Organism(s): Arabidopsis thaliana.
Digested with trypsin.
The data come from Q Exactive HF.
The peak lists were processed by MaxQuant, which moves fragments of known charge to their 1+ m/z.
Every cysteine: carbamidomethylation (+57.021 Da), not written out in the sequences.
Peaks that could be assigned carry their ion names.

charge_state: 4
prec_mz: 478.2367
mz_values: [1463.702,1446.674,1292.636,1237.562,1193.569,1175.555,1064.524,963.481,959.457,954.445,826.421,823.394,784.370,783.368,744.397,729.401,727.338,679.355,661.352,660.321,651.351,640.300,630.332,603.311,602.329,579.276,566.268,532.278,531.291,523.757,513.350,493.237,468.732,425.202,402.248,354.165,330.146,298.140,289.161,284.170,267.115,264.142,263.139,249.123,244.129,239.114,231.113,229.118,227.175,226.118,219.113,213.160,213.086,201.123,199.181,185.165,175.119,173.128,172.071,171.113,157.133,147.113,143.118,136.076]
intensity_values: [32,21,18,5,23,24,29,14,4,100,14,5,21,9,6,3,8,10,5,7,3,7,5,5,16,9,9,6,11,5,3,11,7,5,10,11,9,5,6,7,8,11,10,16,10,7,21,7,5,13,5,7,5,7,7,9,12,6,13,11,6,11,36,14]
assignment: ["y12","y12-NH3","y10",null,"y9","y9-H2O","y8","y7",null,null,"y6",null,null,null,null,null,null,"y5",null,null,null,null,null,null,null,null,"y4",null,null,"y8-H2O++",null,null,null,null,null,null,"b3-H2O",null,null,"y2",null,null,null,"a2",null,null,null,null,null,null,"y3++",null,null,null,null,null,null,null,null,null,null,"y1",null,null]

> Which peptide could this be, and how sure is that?
EFAVGNVETHFIEH(+15.99)HK (confidence 0.85); else EFAVGNVETHFIEHH(+15.99)K (confidence 0.05)